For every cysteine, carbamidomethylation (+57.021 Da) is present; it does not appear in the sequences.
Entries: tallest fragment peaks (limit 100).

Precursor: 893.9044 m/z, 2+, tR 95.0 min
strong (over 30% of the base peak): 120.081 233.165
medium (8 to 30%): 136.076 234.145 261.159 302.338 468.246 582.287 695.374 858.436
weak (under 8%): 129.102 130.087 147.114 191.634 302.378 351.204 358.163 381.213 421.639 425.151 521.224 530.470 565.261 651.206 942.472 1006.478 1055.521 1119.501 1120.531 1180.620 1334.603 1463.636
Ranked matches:
1) FIEDYNM[+15.9949]YLNSFSK (99%)
Formula: C82H115N17O26S
Theoretical neutral mass: 1785.7920 Da
Bonds covered: 9 of 13
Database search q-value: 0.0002
Protein match: DNA-directed RNA polymerase, mitochondrial (RPO41, P13433)
Order taken from the database: F1-I2, E3-Y5, N6-M7
Peaks accounted for: 147.114 is y1 +K, 234.145 is y2 +S, 381.213 is y3 +F, 468.246 is y4 +S, 582.287 is y5 +N, 695.374 is y6 +L, 858.436 is y7 +Y, 1119.501 is y9 +NM[+15.9949], 261.159 is b2 +FI, 129.102 is y1-H2O, 130.087 is y1-NH3, 565.261 is y5-NH3, 1055.521 is y9-CH4SO, 233.165 is a2, 358.163 is IED internal, 425.151 is YNM[+15.9949] internal, 521.224 is IEDY internal, 120.081 is imm F, 136.076 is imm Y

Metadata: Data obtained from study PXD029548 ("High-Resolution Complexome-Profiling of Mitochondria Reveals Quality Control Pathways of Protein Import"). The sample was taken from Saccharomyces cerevisiae. Complexome profiling of yeast mitochondria: digitonin-solubilised mitochondrial protein assemblies were separated by blue native gel electrophoresis, the gel lane was cryo-sliced into 0.3 mm slices and each slice was analysed by quantitative LC-MS to build abundance-mass profiles for the mitochondrial proteome. The profiles were used to find assemblies and quality-control factors at the protein import gate. Mitochondria (1 mg) isolated by differential centrifugation, solubilised in 1% digitonin, separated by blue native gradient PAGE, cryo-sliced (300 µm); slices digested and analysed by LC-MS/MS on an Orbitrap Exploris 480. Sample details: material: isolated mitochondria; extract: digitonin-solubilised protein complexes, blue native gel slice; fraction: gel slice 113. Protease: trypsin. What were the spectra measured on? Orbitrap Exploris 480.